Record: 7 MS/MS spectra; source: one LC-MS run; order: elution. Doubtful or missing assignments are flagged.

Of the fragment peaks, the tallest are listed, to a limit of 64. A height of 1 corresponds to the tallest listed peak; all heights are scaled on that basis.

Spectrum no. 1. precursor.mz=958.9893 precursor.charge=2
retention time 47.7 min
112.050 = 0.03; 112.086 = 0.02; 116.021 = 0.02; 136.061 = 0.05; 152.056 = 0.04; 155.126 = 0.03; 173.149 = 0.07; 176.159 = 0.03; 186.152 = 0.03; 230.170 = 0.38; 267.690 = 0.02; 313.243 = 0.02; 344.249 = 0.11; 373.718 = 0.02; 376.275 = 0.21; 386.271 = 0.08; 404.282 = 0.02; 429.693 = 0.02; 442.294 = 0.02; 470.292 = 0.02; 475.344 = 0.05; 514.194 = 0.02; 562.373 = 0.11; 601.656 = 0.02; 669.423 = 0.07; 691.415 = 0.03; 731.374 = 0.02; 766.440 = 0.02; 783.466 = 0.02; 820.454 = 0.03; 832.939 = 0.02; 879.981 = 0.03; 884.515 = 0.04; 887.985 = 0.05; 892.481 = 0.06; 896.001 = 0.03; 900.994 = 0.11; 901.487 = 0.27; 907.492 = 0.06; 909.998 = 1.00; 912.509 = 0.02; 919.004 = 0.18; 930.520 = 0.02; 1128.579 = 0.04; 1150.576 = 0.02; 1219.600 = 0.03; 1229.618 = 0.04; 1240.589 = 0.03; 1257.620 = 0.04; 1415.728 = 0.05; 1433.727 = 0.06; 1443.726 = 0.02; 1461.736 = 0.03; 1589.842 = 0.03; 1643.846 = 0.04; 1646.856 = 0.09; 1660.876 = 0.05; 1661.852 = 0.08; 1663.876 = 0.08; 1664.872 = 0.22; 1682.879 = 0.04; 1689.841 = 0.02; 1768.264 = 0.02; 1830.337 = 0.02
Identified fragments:
mz,ion
376.275,y1 +K[TMT6plex]
475.344,y2 +V
562.373,y3 +S
691.415,y4 +E
820.454,y5 +E
907.492,y6 +S
1150.576,y8 +NE
386.271,b1 +[TMT6plex]-R
1219.600,y9-H3PO4
1433.727,y11-H3PO4
470.292,b2-NH3
669.423,b4-H3PO4
783.466,b5-H3PO4
912.509,b6-H3PO4
1128.579,b8-H3PO4
1257.620,b9-H3PO4
1443.726,b11-H3PO4
909.998,p-H3PO4 2+
112.086,immonium R-NH3
230.170,cleaved tag
ID: [TMT6plex]-RTLS[Phospho]NESEESVK[TMT6plex] (95%)
Chemical formula: C71[13C]8H136N19[15N]2O31P
Theoretical neutral mass: 1915.9658 Da
Precursor error: -0.9 ppm
Residues the ladder does not order: T2-S4, N5-E6

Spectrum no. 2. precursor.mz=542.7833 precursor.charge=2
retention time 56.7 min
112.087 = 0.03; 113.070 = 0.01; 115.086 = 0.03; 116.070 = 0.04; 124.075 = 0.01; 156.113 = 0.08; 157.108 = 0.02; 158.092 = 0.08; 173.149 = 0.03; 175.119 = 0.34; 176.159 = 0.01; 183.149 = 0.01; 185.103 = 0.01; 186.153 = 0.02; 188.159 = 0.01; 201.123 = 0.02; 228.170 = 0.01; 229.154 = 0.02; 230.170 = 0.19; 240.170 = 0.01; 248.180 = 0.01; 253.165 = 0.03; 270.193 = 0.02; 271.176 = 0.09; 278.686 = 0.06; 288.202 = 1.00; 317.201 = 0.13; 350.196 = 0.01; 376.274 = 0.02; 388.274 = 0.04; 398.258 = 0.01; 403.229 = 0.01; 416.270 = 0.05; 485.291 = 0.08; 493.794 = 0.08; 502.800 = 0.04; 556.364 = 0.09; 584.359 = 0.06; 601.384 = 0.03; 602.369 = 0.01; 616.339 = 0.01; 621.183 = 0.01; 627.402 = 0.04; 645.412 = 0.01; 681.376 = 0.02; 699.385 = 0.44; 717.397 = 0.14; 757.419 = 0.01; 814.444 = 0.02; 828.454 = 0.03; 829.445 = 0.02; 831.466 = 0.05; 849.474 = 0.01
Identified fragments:
mz,ion
175.119,y1 +R
288.202,y2 +I
403.229,y3 +D
317.201,b1 +[TMT6plex]-S
416.270,b2 +V
157.108,y1-H2O
158.092,y1-NH3
270.193,y2-H2O
271.176,y2-NH3
398.258,b2-H2O
485.291,b3-H3PO4
584.359,b4-H3PO4
699.385,b5-H3PO4
388.274,a2
493.794,p-H3PO4 2+
112.087,immonium R-NH3
230.170,cleaved tag
ID: [TMT6plex]-SVS[Phospho]VDIR (99%)
Chemical formula: C40[13C]4H79N11[15N]O17P
Theoretical neutral mass: 1083.5528 Da
Precursor error: -0.7 ppm
Residues the ladder does not order: S3-V4

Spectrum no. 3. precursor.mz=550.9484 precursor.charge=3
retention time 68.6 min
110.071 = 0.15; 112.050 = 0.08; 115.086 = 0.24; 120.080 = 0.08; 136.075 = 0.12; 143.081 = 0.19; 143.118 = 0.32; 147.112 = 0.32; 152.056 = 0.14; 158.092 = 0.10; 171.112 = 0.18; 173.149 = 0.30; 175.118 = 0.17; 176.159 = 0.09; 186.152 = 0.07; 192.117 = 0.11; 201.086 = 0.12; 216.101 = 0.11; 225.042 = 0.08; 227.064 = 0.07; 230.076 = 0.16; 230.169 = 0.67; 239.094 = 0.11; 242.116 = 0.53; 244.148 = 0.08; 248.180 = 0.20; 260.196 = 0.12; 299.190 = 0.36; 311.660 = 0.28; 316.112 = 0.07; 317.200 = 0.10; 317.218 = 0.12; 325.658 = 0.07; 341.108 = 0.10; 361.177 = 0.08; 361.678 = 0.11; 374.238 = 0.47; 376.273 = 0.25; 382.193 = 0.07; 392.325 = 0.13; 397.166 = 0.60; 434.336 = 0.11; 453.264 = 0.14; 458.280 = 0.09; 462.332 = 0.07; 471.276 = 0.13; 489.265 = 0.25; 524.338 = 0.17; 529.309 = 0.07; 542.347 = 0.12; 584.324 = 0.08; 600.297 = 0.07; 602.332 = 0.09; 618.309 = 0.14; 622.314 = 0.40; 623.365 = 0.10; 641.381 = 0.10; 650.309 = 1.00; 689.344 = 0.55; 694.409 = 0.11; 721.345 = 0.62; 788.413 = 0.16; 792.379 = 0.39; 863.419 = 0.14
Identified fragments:
mz,ion
175.118,y1 +R
650.309,b4
721.345,b5 +A
792.379,b6 +A
863.419,b7 +A
158.092,y1-NH3
623.365,b5-H3PO4
694.409,b6-H3PO4
622.314,a4
230.169,cleaved tag
ID: [TMT6plex]-T[Phospho]PAAAAAMNLASPR (90%)
Chemical formula: C64[13C]4H117N19[15N]O23PS
Theoretical neutral mass: 1649.8163 Da
Precursor error: +4.3 ppm
Residues the ladder does not order: T1-A4, M8-P13

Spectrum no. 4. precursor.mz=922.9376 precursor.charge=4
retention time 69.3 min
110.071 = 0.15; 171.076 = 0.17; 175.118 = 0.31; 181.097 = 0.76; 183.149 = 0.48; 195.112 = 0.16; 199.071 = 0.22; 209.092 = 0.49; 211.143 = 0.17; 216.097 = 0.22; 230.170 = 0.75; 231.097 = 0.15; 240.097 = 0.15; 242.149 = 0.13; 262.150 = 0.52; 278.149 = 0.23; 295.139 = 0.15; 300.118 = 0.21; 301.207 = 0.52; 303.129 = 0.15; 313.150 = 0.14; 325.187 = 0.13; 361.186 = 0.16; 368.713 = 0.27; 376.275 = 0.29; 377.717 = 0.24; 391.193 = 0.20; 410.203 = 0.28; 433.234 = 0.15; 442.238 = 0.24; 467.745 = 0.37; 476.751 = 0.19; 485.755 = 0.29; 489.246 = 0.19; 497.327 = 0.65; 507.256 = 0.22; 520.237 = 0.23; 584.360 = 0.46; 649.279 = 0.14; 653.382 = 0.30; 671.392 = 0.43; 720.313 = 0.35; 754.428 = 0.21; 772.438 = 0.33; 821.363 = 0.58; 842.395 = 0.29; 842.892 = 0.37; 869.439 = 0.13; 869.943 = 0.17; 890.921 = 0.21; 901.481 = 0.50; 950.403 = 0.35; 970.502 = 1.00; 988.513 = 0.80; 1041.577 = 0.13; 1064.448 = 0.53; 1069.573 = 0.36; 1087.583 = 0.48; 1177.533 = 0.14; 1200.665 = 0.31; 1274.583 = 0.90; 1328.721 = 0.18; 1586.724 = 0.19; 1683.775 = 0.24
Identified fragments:
mz,ion
175.118,y1 +R
262.150,y2 +S
391.193,y3 +E
520.237,y4 +E
649.279,y5 +E
720.313,y6 +A
821.363,y7 +T
950.403,y8 +E
1064.448,y9 +N
1177.533,y10 +L
1274.583,y11 +P
1586.724,y14 +PSQ
1683.775,y15 +P
842.395,y15 2+
890.921,y16 2+ +P
301.207,b1 +[TMT6plex]-A
497.327,b3 +PV
584.360,b4 +S
671.392,b5 +S
772.438,b6 +T
901.481,b7 +E
988.513,b8 +S
1087.583,b9 +V
1200.665,b10 +I
1328.721,b11 +Q
653.382,b5-H2O
754.428,b6-H2O
970.502,b8-H2O
1069.573,b9-H2O
183.149,internal PL-CO
195.112,internal PP
211.143,internal PL
216.097,internal QS
231.097,internal TE
242.149,internal IQ
295.139,internal PSQ-H2O
313.150,internal PSQ
325.187,internal PLN
410.203,internal PPSQ
507.256,internal PPPSQ
230.170,cleaved tag
842.892,y15 2+ iso1
ID: [TMT6plex]-APVSSTESVIQSNT[Phospho]PTPPPSQPLNETAEEESR (55%); else [TMT6plex]-APVSSTESVIQSNTPT[Phospho]PPPSQPLNETAEEESR (30%); else [TMT6plex]-APVSSTESVIQS[Phospho]NTPTPPPSQPLNETAEEESR (15%)
The peaks do not settle the modification site.

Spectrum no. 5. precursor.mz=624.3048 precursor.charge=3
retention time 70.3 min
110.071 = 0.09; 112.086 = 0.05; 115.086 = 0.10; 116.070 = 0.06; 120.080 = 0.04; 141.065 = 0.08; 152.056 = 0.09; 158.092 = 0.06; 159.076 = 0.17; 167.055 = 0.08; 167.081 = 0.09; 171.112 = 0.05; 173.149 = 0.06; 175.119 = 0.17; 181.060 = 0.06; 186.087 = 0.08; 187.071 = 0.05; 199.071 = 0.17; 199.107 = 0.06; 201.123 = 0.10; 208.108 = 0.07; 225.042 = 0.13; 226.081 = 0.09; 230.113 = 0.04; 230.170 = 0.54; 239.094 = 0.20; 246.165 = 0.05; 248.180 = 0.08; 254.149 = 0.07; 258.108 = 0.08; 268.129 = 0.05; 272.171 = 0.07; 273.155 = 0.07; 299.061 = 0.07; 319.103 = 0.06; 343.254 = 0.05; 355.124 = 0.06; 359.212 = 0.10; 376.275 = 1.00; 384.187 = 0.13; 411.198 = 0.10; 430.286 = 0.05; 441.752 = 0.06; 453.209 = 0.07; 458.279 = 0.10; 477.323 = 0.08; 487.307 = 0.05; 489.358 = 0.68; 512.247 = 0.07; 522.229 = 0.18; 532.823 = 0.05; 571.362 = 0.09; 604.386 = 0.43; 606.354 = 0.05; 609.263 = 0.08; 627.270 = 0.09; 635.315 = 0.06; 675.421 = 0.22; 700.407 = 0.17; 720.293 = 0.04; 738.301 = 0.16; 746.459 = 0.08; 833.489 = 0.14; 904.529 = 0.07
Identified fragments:
mz,ion
376.275,y1 +K[TMT6plex]
489.358,y2 +I
604.386,y3 +D
675.421,y4 +A
746.459,y5 +A
833.489,y6 +S
904.529,y7 +A
199.071,b2-H2O
230.113,internal ASA
258.108,internal AAD
384.187,internal PTGQ
230.170,cleaved tag
ID: [Acetyl]-SSSS[Phospho]PTGQIASAADIK[TMT6plex] (50%); else [Acetyl]-SS[Phospho]SSPTGQIASAADIK[TMT6plex] (15%); else [Acetyl]-SSSSPT[Phospho]GQIASAADIK[TMT6plex] (10%); else [Acetyl]-S[Phospho]SSSPTGQIASAADIK[TMT6plex] (5%); else anything else (20%)
The peaks do not settle the modification site.

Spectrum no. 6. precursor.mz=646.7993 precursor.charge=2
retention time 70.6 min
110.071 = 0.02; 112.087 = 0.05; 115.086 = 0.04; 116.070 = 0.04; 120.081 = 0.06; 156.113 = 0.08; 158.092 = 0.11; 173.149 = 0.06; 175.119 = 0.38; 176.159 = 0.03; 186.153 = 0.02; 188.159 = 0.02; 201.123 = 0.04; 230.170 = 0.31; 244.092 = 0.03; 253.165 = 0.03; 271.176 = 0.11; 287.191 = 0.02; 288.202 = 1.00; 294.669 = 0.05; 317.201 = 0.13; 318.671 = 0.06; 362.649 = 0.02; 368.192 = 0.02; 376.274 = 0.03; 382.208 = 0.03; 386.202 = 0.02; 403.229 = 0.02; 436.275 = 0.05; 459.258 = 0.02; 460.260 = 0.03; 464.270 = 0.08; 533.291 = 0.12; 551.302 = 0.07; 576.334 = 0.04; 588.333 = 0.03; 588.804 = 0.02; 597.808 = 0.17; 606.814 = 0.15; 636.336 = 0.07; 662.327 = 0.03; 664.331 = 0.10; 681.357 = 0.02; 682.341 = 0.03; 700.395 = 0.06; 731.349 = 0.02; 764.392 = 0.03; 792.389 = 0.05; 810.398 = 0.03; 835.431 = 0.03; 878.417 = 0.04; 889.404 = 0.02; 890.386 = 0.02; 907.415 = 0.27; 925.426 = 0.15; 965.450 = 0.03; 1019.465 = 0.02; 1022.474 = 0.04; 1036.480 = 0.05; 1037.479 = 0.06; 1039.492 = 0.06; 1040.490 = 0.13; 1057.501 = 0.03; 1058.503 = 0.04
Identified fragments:
mz,ion
175.119,y1 +R
288.202,y2 +L
403.229,y3 +D
662.327,y5 +MQ
317.201,b1 +[TMT6plex]-S
464.270,b2 +F
158.092,y1-NH3
271.176,y2-NH3
386.202,y3-NH3
731.349,y6-H3PO4
878.417,y7-H3PO4
533.291,b3-H3PO4
664.331,b4-H3PO4
792.389,b5-H3PO4
907.415,b6-H3PO4
436.275,a2
597.808,p-H3PO4 2+
244.092,internal QD
112.087,immonium R-NH3
120.081,immonium F
230.170,cleaved tag
ID: [TMT6plex]-SFS[Phospho]MQDLR (99%)
Chemical formula: C49[13C]4H87N13[15N]O19PS
Theoretical neutral mass: 1291.5835 Da
Precursor error: +0.4 ppm
Residues the ladder does not order: M4-Q5

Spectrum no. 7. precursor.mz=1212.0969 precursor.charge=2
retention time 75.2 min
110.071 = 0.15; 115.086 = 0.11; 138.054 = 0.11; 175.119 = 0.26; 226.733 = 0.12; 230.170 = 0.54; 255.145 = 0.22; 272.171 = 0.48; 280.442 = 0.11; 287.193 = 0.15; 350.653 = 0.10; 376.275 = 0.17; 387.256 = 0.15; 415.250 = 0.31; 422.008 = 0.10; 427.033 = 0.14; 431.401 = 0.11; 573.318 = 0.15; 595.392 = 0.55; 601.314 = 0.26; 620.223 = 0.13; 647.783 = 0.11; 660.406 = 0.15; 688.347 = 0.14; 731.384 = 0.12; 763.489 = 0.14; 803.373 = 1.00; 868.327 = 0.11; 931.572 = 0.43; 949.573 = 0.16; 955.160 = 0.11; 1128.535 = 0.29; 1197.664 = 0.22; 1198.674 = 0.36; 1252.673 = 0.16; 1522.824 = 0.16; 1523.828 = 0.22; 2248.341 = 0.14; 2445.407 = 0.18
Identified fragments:
mz,ion
175.119,y1 +R
272.171,y2 +P
595.392,y5 +PLL
287.193,b1 +[TMT6plex]-G
415.250,b2 +Q
601.314,b4 +GE
688.347,b5 +S
803.373,b6 +D
1128.535,b9 +PLD
255.145,y2-NH3
763.489,y7-H3PO4
931.572,y9-H3PO4
1197.664,y11-H3PO4
1522.824,y14-H3PO4
387.256,a2
573.318,a4
110.071,immonium H
230.170,cleaved tag
1523.828,y14-H3PO4 iso1
ID: [TMT6plex]-GQGESDPLDHEPAVS[Phospho]PLLPR (99%)
Chemical formula: C99[13C]4H165N27[15N]O37P
Theoretical neutral mass: 2422.1733 Da
Precursor error: +2.5 ppm
Residues the ladder does not order: G3-E4, P7-D9, H10-S15, P16-L18

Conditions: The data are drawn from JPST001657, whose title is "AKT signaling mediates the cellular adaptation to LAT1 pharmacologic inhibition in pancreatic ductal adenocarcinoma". The biological source of the sample is Homo sapiens. The study asks how pancreatic cancer cells adapt to pharmacologic inhibition of the amino acid transporter LAT1. MIA PaCa-2 cells were treated with the LAT1 inhibitor JPH203, and a second experiment combined it with the AKT inhibitor MK-2206. Each experiment is one TMT-multiplexed set: the phosphoproteomics set was enriched by IMAC and run as several fractions, and the combination set was run as two runs. Proteolysis was carried out with trypsin. Mass spectrometer used: Q Exactive.